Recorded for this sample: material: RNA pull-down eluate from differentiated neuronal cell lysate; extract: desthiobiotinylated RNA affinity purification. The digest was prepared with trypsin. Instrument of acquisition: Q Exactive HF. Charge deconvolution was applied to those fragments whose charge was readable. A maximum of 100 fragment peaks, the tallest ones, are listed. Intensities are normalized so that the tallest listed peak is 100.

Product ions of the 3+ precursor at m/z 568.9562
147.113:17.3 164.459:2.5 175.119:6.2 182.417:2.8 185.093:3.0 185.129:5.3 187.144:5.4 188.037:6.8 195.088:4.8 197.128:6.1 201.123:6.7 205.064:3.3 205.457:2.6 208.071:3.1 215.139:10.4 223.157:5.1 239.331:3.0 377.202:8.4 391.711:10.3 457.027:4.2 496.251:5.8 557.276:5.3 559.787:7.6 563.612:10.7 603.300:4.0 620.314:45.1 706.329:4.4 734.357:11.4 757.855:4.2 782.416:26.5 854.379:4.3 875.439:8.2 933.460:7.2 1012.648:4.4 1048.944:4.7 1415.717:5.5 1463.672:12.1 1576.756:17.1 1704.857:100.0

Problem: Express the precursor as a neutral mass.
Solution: 1703.847 Da, found by subtracting 1.00728 from the m/z and multiplying the difference by 3.

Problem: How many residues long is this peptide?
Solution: Peptide length = 14 residues.

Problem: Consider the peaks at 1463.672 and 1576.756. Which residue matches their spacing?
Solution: For a gap of 113.084, the match is leucine or isoleucine (L/I), with residue mass 113.084.

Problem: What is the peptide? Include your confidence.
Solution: KIEEVDKEDEITEK
Probability: 0.99

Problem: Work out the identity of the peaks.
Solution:
y1+	147.113
y3+	377.202
y6+	734.357
y8++	496.251
y10++	603.300
y12+	1463.672
y13+	1576.756
p+	1704.857

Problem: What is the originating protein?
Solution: Nucleolar protein 58 (Nop58, Q6DFW4), residues 444 to 457.

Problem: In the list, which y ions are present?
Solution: y1, y3, y6, y8, y10, y12 and y13.